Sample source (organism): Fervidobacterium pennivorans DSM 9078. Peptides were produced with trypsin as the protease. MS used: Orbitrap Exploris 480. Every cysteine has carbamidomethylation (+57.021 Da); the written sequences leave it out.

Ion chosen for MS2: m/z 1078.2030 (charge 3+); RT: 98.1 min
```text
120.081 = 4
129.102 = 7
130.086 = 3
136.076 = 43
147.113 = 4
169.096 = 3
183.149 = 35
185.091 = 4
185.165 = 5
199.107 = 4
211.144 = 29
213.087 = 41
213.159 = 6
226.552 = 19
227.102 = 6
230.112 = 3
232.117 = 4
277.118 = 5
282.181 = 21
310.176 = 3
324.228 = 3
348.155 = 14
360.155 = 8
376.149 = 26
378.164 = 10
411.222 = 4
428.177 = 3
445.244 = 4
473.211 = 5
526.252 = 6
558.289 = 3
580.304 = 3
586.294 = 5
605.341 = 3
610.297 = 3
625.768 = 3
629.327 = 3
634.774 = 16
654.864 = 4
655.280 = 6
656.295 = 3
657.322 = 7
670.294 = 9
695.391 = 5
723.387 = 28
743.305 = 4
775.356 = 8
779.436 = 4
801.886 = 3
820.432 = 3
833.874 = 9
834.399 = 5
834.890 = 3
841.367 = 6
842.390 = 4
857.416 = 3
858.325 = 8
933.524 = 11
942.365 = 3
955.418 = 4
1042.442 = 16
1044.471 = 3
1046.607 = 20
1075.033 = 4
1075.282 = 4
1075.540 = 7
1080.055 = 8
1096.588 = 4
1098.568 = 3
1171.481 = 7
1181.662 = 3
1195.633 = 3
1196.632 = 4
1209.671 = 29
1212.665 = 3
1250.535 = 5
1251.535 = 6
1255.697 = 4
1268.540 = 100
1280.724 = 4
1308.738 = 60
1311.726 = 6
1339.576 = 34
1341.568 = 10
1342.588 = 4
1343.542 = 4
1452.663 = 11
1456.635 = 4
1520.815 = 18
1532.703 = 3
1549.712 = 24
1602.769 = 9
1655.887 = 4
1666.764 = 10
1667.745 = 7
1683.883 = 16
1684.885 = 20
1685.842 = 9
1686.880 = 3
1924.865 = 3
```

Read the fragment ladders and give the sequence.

With m/z 1078.2030 and charge 3+, the precursor has a neutral mass of 3231.587 Da.

y ladder from the C-terminus, baseline water + proton = 19.018:
y1 147.113: +128.095 = K
y2 310.176: +163.063 = Y
y3 411.222: +101.046 = T
y4 526.252: +115.030 = D
y6 841.367: +315.115 = tentatively E + W, order unknown
y7 955.418: +114.051 = N
y8 1042.442: +87.024 = S
y9 1171.481: +129.039 = E
y10 1268.540: +97.059 = P
y11 1339.576: +71.036 = A
y12 1452.663: +113.087 = L/I
y13 1549.712: +97.049 = P
y ion 1924.865: +375.153 = a gap, left open
From the last y ion to the intact peptide (MH+): 1307.73 = a gap, left open

Here is the b series, read from the N-terminus and starting from a proton (1.007):
b2 213.159: +212.152 = tentatively L/I + V, order unknown
b ion 723.387: +510.228 = a gap, left open
b ion 820.432: +97.045 = P
b ion 933.524: +113.092 = L/I
b ion 1046.607: +113.083 = L/I
b ion 1209.671: +163.064 = Y
b ion 1308.738: +99.067 = V
b ion 1520.815: +212.077 = tentatively D + P, order unknown
b ion 1683.883: +163.068 = Y

The steps fix [212.152 Da][510.228 Da]PLLYV[212.077 Da]YPLAPESN[315.115 Da]DTYK, where a mass stands for residues that they leave open. Leu and Ile weigh the same, so both are written L.

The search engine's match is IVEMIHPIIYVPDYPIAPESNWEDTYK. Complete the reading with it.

- IV: calculated 212.152, observed 212.152
- EMIH: calculated 510.226, observed 510.228
- PD: calculated 212.080, observed 212.077
- WE: calculated 315.122, observed 315.115
Whole peptide: calculated 3231.584 Da, measured 3231.587.

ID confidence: 99%
Peak identities: y1-H2O at 129.102 | y1-NH3 at 130.086 | Imm-Y at 136.076 | y1 at 147.113 | AP internal at 169.096 | PI-CO internal at 183.149 | PD-CO internal at 185.091 | a2 at 185.165 | PE-CO internal at 199.107 | PI internal at 211.144 | PD internal at 213.087 | b2 at 213.159 | PE internal at 227.102 | PIA internal at 282.181 | y2 at 310.176 | PII internal at 324.228 | PDY internal at 376.149 | y3 at 411.222 | PESN internal at 428.177 | YPIA internal at 445.244 | y4 at 526.252 | b10++ at 605.341 | y10-H2O++ at 625.768 | y10++ at 634.774 | b11++ at 654.864 | PDYPIA internal at 657.322 | y11++ at 670.294 | a6 at 695.391 | b6 at 723.387 | y13++ at 775.356 | b7 at 820.432 | y6 at 841.367 | b8 at 933.524 | y7 at 955.418 | y8 at 1042.442 | b9 at 1046.607 | y9 at 1171.481 | b21++ at 1196.632 | b10 at 1209.671 | y10-H2O at 1250.535 | y10-NH3 at 1251.535 | y10 at 1268.540 | b11 at 1308.738 | y11 at 1339.576 | y12 at 1452.663 | b13 at 1520.815 | y13-NH3 at 1532.703 | y13 at 1549.712 | a14 at 1655.887 | b14 at 1683.883 | b14 iso1 at 1684.885 | y16 at 1924.865